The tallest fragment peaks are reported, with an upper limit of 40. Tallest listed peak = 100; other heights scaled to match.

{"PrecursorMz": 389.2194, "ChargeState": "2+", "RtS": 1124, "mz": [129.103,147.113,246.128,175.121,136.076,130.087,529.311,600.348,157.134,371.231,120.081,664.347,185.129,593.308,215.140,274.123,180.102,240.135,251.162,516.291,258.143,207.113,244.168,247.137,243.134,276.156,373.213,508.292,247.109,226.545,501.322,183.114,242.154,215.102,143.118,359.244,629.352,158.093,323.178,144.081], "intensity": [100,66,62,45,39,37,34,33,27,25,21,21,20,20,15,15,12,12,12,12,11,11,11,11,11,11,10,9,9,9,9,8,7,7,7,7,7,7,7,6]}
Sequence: IASM[+15.9949]IAR - 0.95
Modifications: oxidation on M4
Molecular formula: C32H60N10O10S
Explained intensity: 28%
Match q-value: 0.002
Protein: Probable tRNA sulfurtransferase (thiI, H9UAT2)
Species: Fervidobacterium pennivorans
Explained peaks: 175.121 [y1], 359.244 [y3], 593.308 [y5], 664.347 [y6], 185.129 [b2], 158.093 [y1-NH3], 529.311 [y5-CH4SO], 600.348 [y6-CH4SO], 157.134 [a2], 244.168 [a3]

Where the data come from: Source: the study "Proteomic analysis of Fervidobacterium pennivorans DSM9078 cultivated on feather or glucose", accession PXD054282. The sample was prepared from Fervidobacterium pennivorans DSM 9078. The study asks which enzymes the thermophilic anaerobe Fervidobacterium pennivorans DSM 9078 uses to degrade chicken feather keratin. Cells were grown with feather or glucose as the sole carbon source, and both the cellular proteome and the exoproteome were analysed by label-free shotgun proteomics. Recorded for this sample: strain: DSM 9078; genome: CP003260. Digested with trypsin. Instrument = Orbitrap Exploris 480.